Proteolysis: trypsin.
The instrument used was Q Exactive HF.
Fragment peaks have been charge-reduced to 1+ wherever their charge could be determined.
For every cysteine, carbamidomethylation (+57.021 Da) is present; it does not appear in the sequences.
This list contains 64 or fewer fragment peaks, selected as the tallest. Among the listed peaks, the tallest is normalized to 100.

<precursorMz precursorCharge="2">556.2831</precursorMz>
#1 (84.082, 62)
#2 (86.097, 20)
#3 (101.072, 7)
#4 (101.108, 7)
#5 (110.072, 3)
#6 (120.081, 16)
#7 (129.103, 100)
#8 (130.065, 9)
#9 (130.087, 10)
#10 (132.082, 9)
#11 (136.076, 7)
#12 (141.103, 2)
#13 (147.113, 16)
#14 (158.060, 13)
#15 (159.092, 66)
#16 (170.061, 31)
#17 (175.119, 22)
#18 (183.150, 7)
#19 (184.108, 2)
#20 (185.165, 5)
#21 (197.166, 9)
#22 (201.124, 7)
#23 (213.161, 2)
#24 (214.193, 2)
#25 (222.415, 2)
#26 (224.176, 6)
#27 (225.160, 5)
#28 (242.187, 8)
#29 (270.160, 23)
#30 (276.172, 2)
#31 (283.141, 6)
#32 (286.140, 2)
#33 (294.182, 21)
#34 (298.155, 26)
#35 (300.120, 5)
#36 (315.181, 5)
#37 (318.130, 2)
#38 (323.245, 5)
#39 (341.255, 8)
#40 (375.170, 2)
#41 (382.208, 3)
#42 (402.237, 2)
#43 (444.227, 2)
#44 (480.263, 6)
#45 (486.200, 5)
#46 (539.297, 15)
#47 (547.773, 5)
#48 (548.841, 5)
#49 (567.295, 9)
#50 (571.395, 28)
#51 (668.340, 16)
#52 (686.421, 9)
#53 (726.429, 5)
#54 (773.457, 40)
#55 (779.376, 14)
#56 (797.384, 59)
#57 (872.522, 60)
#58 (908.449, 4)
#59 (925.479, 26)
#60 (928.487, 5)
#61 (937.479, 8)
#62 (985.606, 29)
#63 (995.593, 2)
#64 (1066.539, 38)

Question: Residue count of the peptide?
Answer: A total of 8 residues.

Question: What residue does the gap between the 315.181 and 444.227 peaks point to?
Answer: The interval measures 129.046 and matches glutamate (E), residue mass 129.043.

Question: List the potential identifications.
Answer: WKETSWFK
Posterior probability: 0.99

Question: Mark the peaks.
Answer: 147.113: y1; 294.182: y2; 480.263: y3; 567.295: y4; 668.340: y5; 797.384: y6; 925.479: y7; 315.181: b2; 444.227: b3; 129.103: y1-H2O; 130.087: y1-NH3; 276.172: y2-H2O; 779.376: y6-H2O; 908.449: y7-NH3; 298.155: b2-NH3; 547.773: parent-NH3^2+; 300.120: internal ETS-H2O; 318.130: internal ETS; 375.170: internal TSW; 84.082: K-NH3 immonium; 101.108: K immonium; 120.081: F immonium; 159.092: W immonium